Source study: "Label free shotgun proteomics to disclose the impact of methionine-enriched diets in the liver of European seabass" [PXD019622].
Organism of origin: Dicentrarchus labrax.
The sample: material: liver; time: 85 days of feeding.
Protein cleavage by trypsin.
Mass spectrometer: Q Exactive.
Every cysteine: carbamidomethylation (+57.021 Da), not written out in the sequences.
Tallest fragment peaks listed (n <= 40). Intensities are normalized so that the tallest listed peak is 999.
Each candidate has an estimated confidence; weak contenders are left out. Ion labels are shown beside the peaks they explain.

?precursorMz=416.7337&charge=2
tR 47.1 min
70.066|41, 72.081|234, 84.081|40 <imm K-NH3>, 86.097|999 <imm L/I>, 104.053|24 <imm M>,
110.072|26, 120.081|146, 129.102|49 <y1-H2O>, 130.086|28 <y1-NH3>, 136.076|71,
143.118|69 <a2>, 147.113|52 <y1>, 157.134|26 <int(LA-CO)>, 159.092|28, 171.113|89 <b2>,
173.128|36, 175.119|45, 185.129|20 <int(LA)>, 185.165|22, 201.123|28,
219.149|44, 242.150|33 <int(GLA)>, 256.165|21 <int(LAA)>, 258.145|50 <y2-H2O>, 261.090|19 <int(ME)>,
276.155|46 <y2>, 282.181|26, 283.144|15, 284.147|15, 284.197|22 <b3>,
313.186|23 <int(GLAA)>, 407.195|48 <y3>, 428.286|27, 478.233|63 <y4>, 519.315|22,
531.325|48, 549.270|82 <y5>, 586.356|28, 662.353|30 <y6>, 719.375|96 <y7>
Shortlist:
* LGLAAMEK, 99%
Mods: none
Share of listed intensity explained: 68%
Organism: Dicentrarchus labrax